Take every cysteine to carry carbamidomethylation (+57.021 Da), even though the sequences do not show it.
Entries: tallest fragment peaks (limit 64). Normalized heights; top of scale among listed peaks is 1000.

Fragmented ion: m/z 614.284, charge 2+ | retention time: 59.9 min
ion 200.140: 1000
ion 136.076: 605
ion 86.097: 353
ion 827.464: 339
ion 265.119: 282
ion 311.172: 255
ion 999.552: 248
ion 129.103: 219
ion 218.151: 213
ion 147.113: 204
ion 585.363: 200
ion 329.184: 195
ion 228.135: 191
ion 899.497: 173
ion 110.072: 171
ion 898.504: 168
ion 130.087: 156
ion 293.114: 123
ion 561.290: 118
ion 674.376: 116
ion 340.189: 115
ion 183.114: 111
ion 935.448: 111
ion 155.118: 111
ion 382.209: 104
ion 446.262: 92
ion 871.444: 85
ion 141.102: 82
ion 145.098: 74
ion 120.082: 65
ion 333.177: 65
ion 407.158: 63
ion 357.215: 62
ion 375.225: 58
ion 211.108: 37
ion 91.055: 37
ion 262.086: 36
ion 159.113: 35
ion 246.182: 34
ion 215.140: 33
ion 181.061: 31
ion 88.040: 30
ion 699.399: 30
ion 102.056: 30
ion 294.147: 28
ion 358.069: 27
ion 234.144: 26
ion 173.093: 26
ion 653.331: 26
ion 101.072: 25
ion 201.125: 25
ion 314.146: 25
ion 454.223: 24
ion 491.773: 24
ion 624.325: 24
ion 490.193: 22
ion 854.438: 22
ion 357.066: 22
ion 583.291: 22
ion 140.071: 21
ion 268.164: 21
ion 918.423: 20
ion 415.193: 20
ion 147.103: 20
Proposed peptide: YENM[+15.9949]LDLDAK
Confidence: confident
Modifications: oxidation on M4 | Chemical formula: C52H82N12O20S | Monoisotopic mass: 1226.5489 Da | Matched intensity: 52% | Backbone bonds with an ion: 8 of 9 | Order taken from the database: Y1-E2
What each peak is: 147.113 -> y1; 218.151 -> y2; 333.177 -> y3; 446.262 -> y4; 561.290 -> y5; 674.376 -> y6; 935.448 -> y8; 293.114 -> b2; 407.158 -> b3; 129.103 -> y1-H2O; 130.087 -> y1-NH3; 200.140 -> y2-H2O; 201.125 -> y2-NH3; 918.423 -> y8-NH3; 490.193 -> b4-CH4SO; 265.119 -> a2; 86.097 -> imm. L/I; 88.040 -> imm. D; 102.056 -> imm. E; 136.076 -> imm. Y
Likely also present: NITAGANPIEVK/2 at m/z 613.84, with 228.135 -> b2; 246.182 -> y2; 329.184 -> b3; 375.225 -> y3; 585.363 -> y5; 827.464 -> y8; 898.504 -> y9; 999.552 -> y10

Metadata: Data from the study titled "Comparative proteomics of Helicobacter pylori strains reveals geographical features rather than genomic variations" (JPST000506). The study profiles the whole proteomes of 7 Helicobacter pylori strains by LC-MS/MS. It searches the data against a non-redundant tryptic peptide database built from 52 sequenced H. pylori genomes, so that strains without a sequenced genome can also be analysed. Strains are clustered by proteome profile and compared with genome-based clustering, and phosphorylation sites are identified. Conditions of this sample: organism: Helicobacter pylori. Digest: trypsin.